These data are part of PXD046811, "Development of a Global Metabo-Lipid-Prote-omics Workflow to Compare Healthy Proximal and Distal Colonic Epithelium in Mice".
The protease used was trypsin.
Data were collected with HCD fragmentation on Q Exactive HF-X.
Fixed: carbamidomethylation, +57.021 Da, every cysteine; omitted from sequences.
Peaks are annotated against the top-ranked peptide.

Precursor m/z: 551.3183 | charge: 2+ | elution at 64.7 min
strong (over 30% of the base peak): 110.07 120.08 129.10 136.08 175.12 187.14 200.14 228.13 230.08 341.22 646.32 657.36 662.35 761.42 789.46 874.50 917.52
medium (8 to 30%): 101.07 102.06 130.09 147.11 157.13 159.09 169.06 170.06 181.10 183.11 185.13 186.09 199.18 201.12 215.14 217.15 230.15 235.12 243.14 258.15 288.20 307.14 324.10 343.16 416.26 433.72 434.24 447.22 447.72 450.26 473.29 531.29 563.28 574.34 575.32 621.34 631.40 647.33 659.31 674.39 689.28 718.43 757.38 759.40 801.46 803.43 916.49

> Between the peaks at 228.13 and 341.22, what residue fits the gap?
They sit 113.09 apart, and that matches leucine or isoleucine (L/I) (residue mass 113.08).

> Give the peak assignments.
102.06 immonium E
175.12 y1
200.14 a2
228.13 b2
341.22 b3
434.24 y4
563.28 y5
662.35 y6
761.42 y7
874.50 y8

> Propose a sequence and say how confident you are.
1. NLLVVETSAR, firm, 99%

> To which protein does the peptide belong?
Rho GTPase-activating protein 5 (Arhgap5, P97393), residues 221 to 230.

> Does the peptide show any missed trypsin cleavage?
Missed cleavages: none.